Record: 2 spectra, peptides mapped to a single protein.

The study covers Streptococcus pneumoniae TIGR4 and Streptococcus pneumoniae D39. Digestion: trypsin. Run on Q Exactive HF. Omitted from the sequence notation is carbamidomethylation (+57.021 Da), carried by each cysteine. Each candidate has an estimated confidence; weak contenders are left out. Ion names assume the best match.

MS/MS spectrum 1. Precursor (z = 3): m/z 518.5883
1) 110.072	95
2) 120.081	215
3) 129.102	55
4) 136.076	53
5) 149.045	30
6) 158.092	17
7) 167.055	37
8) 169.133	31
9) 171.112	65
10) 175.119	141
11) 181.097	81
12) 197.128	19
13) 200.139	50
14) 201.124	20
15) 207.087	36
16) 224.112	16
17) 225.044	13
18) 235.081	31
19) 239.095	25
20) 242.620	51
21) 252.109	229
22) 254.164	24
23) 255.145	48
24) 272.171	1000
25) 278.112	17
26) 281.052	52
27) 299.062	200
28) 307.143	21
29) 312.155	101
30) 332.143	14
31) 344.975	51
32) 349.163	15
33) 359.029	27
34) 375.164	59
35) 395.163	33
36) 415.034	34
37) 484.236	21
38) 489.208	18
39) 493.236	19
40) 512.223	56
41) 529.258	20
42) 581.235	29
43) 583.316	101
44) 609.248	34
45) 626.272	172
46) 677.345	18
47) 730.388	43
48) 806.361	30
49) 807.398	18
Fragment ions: imm(H) = 110.072, imm(F) = 120.081, imm(Y) = 136.076, y1-NH3 = 158.092, PV-CO internal = 169.133, y1 = 175.119, PV internal = 197.128, a2 = 224.112, b2-NH3 = 235.081, b2 = 252.109, y2-NH3 = 255.145, y2 = 272.171, YN internal = 278.112, PVD internal = 312.155, b3 = 349.163, NPY internal = 375.164, NPYN internal = 489.208, b4 = 512.223, y5 = 583.316, b5-NH3 = 609.248, b5 = 626.272, y6 = 730.388, b7-H2O = 806.361
Proposed sequence: HNPYNPTFPVDPR (99%)

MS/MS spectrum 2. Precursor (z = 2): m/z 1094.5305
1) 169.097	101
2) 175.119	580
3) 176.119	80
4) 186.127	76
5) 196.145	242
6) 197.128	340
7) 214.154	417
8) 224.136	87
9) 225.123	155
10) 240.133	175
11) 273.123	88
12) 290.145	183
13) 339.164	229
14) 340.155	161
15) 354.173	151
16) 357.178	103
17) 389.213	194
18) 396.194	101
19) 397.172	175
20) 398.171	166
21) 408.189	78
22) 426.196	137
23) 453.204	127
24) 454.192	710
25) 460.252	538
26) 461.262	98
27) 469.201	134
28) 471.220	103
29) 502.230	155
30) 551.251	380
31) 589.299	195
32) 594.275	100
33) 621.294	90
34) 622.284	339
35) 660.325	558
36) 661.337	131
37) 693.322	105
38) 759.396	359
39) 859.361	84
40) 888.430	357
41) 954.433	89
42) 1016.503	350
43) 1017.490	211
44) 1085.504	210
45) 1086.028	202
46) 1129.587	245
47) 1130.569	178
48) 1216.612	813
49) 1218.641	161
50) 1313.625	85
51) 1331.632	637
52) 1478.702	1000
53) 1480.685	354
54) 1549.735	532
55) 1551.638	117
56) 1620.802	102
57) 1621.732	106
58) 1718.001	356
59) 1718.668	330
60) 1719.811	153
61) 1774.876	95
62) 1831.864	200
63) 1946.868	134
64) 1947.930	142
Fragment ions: PA internal = 169.097, y1 = 175.119, a2 = 214.154, b2-H2O = 224.136, b2-NH3 = 225.123, PAA internal = 240.133, y2-NH3 = 273.123, y2 = 290.145, b3-H2O = 339.164, b3-NH3 = 340.155, b3 = 357.178, y3 = 389.213, b4-H2O = 396.194, b4-NH3 = 397.172, b5-H2O = 453.204, b5-NH3 = 454.192, y4 = 460.252, b5 = 471.220, PAAFD internal = 502.230, b6-NH3 = 551.251, y5 = 589.299, b7-H2O = 621.294, b7-NH3 = 622.284, y6 = 660.325, b8-NH3 = 693.322, y7 = 759.396, y8 = 888.430, b10-H2O = 954.433, y9 = 1016.503, parent-H2O^2 = 1085.504, parent-NH3^2 = 1086.028, y10 = 1129.587, y11 = 1216.612, y12-H2O = 1313.625, y12 = 1331.632, y13 = 1478.702, y14 = 1549.735, y15 = 1620.802, y17 = 1774.876, y18 = 1831.864
Proposed sequence: QIDGGPAAFDSLQEVAEAVDR (99%)

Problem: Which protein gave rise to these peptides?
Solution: L-lactate oxidase (lctO, A0A0H2ZRA5, Streptococcus pneumoniae).

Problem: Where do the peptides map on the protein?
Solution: QIDGGPAAFDSLQEVAEAVDR (263-283), HNPYNPTFPVDPR (361-373).

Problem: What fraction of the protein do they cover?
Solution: 9% of the sequence (34 out of 378 residues).